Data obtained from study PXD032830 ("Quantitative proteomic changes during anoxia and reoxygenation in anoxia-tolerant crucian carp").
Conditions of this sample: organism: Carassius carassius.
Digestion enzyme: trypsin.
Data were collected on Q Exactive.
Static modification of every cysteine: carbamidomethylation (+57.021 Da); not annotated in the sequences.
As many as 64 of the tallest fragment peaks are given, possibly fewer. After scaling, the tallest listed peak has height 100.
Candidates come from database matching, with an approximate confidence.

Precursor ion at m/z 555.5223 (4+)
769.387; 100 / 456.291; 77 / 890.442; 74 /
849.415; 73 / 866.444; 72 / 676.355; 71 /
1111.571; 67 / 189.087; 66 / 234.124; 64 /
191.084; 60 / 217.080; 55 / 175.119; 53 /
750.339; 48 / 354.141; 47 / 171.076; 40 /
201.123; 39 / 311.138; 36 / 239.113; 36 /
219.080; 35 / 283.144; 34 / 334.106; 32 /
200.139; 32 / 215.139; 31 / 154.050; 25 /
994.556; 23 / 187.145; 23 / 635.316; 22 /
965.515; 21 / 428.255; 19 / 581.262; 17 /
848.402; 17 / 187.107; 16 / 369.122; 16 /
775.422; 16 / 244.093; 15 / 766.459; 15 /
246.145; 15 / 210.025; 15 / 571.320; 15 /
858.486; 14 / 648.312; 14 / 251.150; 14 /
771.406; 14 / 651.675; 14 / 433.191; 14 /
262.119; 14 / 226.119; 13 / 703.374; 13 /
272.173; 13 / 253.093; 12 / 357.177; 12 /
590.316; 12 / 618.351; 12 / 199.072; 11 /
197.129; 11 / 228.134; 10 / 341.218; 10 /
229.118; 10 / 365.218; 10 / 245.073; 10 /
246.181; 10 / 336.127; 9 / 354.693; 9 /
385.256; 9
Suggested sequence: THDLNTDQDTIVGTHDAPIR
Match probability: 99%
Formula: C92H147N29O35 | Theoretical neutral mass: 2218.0614 Da | Precursor error: -0.6 ppm | Share of listed intensity explained: 29% | Bond coverage: 11 of 19 | Order not fixed by the main ion series: T1-H2, L4-N5, D7-I11, G13-T14, P18-I19
Fragment ions: 175.119 (y1 +R); 385.256 (y3 +PI); 456.291 (y4 +A); 571.320 (y5 +D); 354.693 (y6^2 +H); 866.444 (y8 +GT); 965.515 (y9 +V); 769.387 (y14^2); 239.113 (b2 +TH); 354.141 (b3 +D); 581.262 (b5 +LN); 849.415 (y8-17); 336.127 (b3-18)